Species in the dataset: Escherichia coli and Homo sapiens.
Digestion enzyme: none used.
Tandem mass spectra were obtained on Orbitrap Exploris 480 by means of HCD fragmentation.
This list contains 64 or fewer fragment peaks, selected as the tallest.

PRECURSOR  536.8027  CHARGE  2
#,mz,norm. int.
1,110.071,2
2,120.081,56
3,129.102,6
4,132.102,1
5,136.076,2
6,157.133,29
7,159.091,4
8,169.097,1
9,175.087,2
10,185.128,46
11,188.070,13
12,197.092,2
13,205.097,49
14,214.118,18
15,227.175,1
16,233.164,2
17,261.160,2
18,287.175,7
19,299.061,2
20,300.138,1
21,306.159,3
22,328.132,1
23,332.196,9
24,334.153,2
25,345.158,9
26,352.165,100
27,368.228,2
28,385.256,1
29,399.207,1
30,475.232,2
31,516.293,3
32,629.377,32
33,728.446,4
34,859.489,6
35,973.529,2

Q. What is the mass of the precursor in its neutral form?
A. It comes to 1071.591 Da, via (m/z − 1.00728) × 2.

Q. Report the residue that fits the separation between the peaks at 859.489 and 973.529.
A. Observed difference: 114.040. Matching residue: asparagine (N). Residue mass: 114.043.

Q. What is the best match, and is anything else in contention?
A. VNMVPFPRL, very strong

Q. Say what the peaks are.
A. 120.081 = Imm-F; 132.102 = y1; 197.092 = b2-NH3; 214.118 = b2; 328.132 = b3-NH3; 345.158 = b3; 368.228 = y3-NH3; 385.256 = y3; 629.377 = y5; 728.446 = y6; 859.489 = y7; 973.529 = y8

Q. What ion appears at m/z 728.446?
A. Assignment for m/z 728.446: y6, i.e. the last 6 residues (VPFPRL), charge 1+.

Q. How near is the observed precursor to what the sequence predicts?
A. Compared with the calculated m/z (536.8022), the error amounts to +0.9 ppm.